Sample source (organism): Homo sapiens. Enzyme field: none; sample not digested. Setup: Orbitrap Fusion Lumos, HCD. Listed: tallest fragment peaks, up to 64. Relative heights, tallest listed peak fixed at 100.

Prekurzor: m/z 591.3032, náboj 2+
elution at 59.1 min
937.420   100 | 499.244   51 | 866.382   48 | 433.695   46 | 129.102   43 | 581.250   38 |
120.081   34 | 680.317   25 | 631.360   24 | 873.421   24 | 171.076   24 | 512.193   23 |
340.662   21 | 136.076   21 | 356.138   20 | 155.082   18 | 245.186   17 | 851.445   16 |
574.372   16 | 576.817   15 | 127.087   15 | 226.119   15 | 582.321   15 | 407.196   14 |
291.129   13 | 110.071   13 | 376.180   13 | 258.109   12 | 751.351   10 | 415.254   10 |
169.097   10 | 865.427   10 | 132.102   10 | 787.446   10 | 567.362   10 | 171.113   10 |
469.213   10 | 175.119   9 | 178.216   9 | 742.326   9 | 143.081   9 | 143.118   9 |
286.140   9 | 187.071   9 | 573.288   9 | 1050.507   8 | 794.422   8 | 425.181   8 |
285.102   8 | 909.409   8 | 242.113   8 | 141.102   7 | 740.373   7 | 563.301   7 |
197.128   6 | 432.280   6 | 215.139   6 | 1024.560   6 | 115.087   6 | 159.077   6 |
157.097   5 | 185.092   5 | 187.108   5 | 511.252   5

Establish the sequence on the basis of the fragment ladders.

Precursor record: m/z 591.3032 | charge 2+ | neutral mass 1180.592 Da.

b ladder, starting at 1.007 for a proton, read from the N-terminus:
b2 285.102: +284.095 = a gap that fits H + M(+15.99) (order open)
b3 356.138: +71.036 = A
b5 581.250: +225.112 = a gap that fits P + Q (order open)
b6 680.317: +99.067 = V
b7 751.351: +71.034 = A
b8 866.382: +115.031 = D
b9 937.420: +71.038 = A
b10 1050.507: +113.087 = L/I
The last b ion falls 113.08 short of MH+ minus water, which corresponds to L/I

So far the sequence reads [284.095 Da]A[225.112 Da]VADALL, with masses in place of the unread parts. Read L as L or I.

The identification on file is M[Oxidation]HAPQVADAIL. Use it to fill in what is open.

284.095 = M[Oxidation]H (calculated 284.094)
225.112 = PQ (calculated 225.111)
Total: 1180.591 Da calculated, 1180.592 Da from the precursor.

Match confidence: 0.99
Ions assigned:
y1 +L: 132.102
y2 +I: 245.186
b2 +M[Oxidation]H: 285.102
b3 +A: 356.138
b5 +PQ: 581.250
b5++: 291.129
b6 +V: 680.317
b6++: 340.662
b7 +A: 751.351
b7++: 376.180
b8 +D: 866.382
b8++: 433.695
b9 +A: 937.420
b9++: 469.213
b10 +I: 1050.507
b8-NH3++: 425.181
b9-CH4SO: 873.421
internal-AP-CO: 141.102
internal-VA-CO: 143.118
internal-AD-CO: 159.077
internal-AP: 169.097
internal-VA: 171.113
internal-AD: 187.071
internal-PQ: 226.119
internal-ADA: 258.109
internal-VAD: 286.140
internal-PQVAD: 511.252
imm H: 110.071